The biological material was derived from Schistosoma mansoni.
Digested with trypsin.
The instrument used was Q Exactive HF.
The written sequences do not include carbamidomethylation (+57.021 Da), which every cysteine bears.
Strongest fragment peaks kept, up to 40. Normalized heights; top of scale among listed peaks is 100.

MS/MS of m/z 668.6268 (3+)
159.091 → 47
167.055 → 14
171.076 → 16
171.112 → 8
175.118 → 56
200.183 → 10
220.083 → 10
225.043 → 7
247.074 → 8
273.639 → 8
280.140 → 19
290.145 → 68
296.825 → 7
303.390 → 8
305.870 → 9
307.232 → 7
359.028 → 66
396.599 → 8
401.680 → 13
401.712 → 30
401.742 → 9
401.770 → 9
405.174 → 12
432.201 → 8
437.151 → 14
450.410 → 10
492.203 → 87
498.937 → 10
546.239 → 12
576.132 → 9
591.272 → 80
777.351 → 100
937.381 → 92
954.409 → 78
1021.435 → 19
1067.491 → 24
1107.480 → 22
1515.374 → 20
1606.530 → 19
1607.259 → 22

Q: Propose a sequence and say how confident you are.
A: AAHPMSNSTGLCWVSDDR
Estimated confidence: very strong, 99%

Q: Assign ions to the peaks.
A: 175.12 -> y1, 290.15 -> y2, 405.17 -> y3, 492.20 -> y4, 591.27 -> y5, 777.35 -> y6, 937.38 -> y7, 1107.48 -> y9, 280.14 -> b3, 954.41 -> b10, 1067.49 -> b11, 171.11 -> internal GL, 159.09 -> immonium W

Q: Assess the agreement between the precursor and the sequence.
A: The calculated m/z is 668.6281, so the error is -2.0 ppm.

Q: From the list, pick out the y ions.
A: y1, y2, y3, y4, y5, y6, y7 and y9.

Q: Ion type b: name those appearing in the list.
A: b3, b10 and b11.

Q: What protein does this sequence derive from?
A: WD-repeat protein, putative (A0A3Q0KHR2), residues 588 to 605.